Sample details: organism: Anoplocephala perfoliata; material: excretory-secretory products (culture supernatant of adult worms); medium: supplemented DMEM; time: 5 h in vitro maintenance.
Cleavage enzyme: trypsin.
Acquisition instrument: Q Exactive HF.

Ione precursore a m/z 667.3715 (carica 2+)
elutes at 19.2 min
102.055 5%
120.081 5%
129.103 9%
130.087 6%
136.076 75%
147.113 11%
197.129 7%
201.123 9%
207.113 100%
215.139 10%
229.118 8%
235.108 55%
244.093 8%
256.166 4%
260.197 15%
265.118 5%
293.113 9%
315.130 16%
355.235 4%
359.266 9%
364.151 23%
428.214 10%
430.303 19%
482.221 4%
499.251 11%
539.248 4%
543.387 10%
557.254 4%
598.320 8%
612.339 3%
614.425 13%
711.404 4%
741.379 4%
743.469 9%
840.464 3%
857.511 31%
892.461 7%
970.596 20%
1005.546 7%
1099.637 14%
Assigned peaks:
| m/z | ion |
|---|---|
| 147.11 | y1 +K |
| 260.20 | y2 +L |
| 359.27 | y3 +V |
| 430.30 | y4 +A |
| 543.39 | y5 +I |
| 614.43 | y6 +A |
| 743.47 | y7 +E |
| 857.51 | y8 +N |
| 970.60 | y9 +I |
| 1099.64 | y10 +E |
| 235.11 | b2 +AY |
| 364.15 | b3 +E |
| 129.10 | y1-H2O |
| 130.09 | y1-NH3 |
| 207.11 | a2 |
| 244.09 | int(NE) |
| 256.17 | int(AIA) |
| 265.12 | int(YE-CO) |
| 293.11 | int(YE) |
| 315.13 | int(NEA) |
| 355.24 | int(AIAV) |
| 428.21 | int(INEA) |
| 102.06 | immonium E |
| 136.08 | immonium Y |
Sequence: AYEINEAIAVLK (confident)
Modifications: none
Molecular formula: C61H100N14O19
Calculated mass: 1332.7289 Da
Intensity explained: 83%
Backbone bonds with an ion: 10 of 11
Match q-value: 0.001
Measured neutral mass: 1332.728 Da
Stretches of unproven order: A1-Y2